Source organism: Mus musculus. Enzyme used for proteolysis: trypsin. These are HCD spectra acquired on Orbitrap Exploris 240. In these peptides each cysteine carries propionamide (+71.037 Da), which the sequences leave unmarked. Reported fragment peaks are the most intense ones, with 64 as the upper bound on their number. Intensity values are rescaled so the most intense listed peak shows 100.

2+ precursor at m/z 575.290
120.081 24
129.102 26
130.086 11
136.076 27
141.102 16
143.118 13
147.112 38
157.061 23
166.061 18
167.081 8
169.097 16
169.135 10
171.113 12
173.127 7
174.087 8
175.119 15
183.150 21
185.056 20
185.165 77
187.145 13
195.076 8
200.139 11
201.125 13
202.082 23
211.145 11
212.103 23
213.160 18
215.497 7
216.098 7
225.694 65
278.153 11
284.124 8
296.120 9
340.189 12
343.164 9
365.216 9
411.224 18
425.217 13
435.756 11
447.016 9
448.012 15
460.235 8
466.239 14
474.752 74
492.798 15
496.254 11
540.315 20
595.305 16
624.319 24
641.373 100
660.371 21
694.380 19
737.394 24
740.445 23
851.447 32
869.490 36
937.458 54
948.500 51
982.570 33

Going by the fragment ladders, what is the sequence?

The precursor's neutral mass is 1148.565 Da, given m/z 575.290 and charge 2+.

y ions read from the C-terminal end; the starting point is water plus a proton (19.018):
y1 147.112: +128.094 = K
y2 278.153: +131.041 = M
y3 425.217: +147.064 = F
y4 496.254: +71.037 = A
y5 624.319: +128.065 = Q
y6 737.394: +113.075 = L/I
y7 851.447: +114.053 = N
y8 948.500: +97.053 = P
From the final y ion to the whole peptide (MH+): 201.07 = maybe N + S; order not shown

Combined: (201.07 Da)PNLQAFMK. These steps give only the mass of each gap. Leu and Ile weigh the same, so both are written L.

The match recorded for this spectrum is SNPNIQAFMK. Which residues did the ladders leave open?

201.07 Da is SN, whose residues add up to 201.075.
Calculated mass 1148.565 Da; observed 1148.565 Da.

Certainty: very high
Fragment assignments: y(8)++ 474.752, y(8) 948.500, y(1) 147.112, y(7) 851.447, y(1)-H2O 129.102, y(5) 624.319, y(6) 737.394, immonium F 120.081, b(2) 202.082, b(2)-NH3 185.056, y(8)-NH3++ 466.239, y(3) 425.217, y(4) 496.254, y(1)-NH3 130.086, y(2) 278.153, a(2) 174.087